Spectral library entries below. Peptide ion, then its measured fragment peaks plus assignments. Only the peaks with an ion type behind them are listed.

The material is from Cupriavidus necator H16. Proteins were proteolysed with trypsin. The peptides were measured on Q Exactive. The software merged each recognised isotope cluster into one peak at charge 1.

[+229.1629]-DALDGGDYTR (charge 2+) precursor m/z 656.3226
112.088 14 R-17 immonium
136.077 39 Y immonium
158.094 14 y1-17
175.120 51 y1
230.172 73 cleaved tag
259.142 10 y2-17
345.199 23 b1
416.236 15 b2
529.321 13 b3
644.348 32 b4
668.302 42 y6
873.418 41 b7
967.450 17 y9
1311.639 100 p
Assignment confidence: 0.99